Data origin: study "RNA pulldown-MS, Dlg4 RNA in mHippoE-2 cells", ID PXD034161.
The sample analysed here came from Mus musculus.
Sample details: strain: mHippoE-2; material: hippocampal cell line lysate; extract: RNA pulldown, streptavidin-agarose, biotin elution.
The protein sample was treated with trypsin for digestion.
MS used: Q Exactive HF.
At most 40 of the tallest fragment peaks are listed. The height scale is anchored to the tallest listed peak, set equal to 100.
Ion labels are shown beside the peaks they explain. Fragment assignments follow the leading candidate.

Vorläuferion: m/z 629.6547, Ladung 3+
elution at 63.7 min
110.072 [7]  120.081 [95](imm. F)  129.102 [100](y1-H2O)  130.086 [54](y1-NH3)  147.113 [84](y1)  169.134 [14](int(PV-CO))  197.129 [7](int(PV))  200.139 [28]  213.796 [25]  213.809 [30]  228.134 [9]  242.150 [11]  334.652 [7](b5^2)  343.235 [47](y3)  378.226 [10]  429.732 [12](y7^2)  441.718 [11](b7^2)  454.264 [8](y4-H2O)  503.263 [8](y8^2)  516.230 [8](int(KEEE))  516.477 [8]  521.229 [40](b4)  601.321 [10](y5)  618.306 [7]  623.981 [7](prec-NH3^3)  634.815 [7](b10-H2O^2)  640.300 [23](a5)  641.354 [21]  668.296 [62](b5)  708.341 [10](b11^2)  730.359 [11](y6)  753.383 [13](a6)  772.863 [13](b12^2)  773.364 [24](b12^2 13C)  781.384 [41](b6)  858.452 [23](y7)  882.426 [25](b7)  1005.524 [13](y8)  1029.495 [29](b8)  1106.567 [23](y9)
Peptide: RGFC(+57.02)FITFKEEEPVK 99%
PTMs: carbamidomethylation on C4
Formula: C87H131N21O24S
Intensity explained: 84%
Bond coverage: 10 of 14
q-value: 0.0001
Protein match: Heterogeneous nuclear ribonucleoprotein D0 (Hnrnpd, Q60668)
Location: 223-237
Species: Mus musculus
Observed mass: 1885.942 Da
Order not shown by the fragments: R1-C4, P13-V14